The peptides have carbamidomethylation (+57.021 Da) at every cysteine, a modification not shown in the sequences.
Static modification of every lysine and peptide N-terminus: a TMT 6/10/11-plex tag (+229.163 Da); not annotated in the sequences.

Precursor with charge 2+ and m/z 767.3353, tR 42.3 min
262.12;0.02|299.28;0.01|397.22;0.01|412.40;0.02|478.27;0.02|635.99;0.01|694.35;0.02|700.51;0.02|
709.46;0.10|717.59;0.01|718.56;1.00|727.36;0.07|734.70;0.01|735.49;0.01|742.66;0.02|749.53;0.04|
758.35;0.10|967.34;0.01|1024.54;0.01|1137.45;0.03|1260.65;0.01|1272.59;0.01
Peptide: S[Phospho]LGSGESESESR
Conf.: 95%
Modifications: phosphorylation on S1; Monoisotopic mass: 1532.6559 Da; Precursor mass error: +0.1 ppm; Matched intensity: 78%; Bonds covered: 3 of 11; Protein: Regulator of G-protein signaling 14 (Rgs14, P97492); Protein positions: 289-300; Taxon: Mus musculus; Observed mass: 1532.656 Da; Stretches of unproven order: L2-E8, S9-E10, S11-R12
Fragment ions:
718.56 prec-H3PO4 2+
758.35 prec-H2O 2+
1137.45 y11
742.66 b6-H3PO4
478.27 y4
262.12 y2
412.40 b2-H3PO4
397.22 b1
1272.59 b10

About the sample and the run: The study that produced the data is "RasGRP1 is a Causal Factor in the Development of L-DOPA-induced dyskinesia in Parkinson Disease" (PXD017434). This one is from Mus musculus. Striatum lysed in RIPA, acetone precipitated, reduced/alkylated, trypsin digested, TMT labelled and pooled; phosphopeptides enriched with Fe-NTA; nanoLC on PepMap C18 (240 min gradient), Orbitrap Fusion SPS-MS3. Conditions of this sample: material: striatum; treatment: L-DOPA; extract: phosphopeptide enrichment (Fe-NTA). The protease used was trypsin. Peptides were fragmented with CID and the spectra were recorded on Orbitrap Fusion. Low-resolution MS/MS; allow 0.5 m/z on fragment masses.